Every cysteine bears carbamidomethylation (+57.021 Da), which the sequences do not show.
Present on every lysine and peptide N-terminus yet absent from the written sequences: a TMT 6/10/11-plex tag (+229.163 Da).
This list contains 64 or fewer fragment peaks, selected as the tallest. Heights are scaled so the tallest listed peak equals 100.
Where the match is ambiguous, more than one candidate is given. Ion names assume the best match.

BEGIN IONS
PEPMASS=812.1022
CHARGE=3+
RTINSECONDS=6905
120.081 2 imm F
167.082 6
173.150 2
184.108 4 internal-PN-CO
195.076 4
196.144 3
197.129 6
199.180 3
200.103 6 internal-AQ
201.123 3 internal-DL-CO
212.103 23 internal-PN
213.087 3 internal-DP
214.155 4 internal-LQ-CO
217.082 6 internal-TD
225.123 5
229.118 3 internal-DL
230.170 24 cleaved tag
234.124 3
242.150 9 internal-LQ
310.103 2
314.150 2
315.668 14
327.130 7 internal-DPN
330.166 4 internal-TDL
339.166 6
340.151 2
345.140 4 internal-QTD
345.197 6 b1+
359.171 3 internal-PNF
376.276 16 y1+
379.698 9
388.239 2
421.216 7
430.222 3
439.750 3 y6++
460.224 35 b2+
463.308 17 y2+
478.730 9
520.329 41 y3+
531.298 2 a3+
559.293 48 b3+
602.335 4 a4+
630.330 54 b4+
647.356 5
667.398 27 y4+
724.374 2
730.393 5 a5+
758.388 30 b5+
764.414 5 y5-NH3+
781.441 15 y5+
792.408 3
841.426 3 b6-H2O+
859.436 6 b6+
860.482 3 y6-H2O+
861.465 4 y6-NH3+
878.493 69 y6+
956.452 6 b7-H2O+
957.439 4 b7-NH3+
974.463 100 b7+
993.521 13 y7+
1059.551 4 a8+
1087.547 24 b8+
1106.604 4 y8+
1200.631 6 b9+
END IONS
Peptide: DDVAQTDLLQIDPNFGSK (0.99)
Theoretical neutral mass: 2433.2793 Da; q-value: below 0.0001; Precursor neutral mass: 2433.285 Da; Order not shown by the fragments: none

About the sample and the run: Derived from Homo sapiens. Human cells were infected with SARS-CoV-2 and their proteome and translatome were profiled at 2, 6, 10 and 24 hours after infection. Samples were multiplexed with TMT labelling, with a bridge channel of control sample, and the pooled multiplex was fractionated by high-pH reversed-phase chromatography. Recorded for this sample: run type: fraction series; material: cells; fraction: 3. The protein sample was treated with trypsin for digestion. Setup: Q Exactive HF, HCD.